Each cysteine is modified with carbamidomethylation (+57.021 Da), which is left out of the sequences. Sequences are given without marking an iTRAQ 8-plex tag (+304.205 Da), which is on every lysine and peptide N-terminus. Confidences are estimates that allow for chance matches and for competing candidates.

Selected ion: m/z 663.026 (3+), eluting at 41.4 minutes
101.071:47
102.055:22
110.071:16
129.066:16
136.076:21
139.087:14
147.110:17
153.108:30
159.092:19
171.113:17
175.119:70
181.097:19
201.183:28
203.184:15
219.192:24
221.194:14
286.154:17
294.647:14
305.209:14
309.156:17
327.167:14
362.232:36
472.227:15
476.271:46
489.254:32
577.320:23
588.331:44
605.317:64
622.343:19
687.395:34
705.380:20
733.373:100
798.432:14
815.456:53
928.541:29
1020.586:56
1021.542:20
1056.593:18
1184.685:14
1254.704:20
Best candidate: GNEQPTQLQVVWQR (prob. 99%)
Modifications: only the fixed ones | Share of listed intensity explained: 67% | Cleavages seen: 11 of 13 | Protein match: Exosome complex component 10 (EXOSC10, A0A8C2RY39) | Measured neutral mass: 1986.056 Da
Explained peaks:
  101.071 imm. Q
  102.055 imm. E
  159.092 imm. W
  175.119 y1
  286.154 y2-NH3
  309.156 internal QPT-H2O
  327.167 internal QPT
  362.232 b1
  472.227 y3-NH3
  476.271 b2
  489.254 y3
  577.320 a3
  588.331 y4
  605.317 b3
  687.395 y5
  705.380 a4
  733.373 b4
  798.432 y6-NH3
  815.456 y6
  928.541 y7
  1056.593 y8
  1254.704 y10

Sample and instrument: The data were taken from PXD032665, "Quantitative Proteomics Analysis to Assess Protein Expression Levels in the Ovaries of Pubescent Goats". This one is from Capra hircus. Experimental condition: strain: Anhui white goat; material: ovary; itraq mix: prepubertal and pubertal ovaries. The enzyme used for digestion was trypsin. Instrument of acquisition: Q Exactive HF.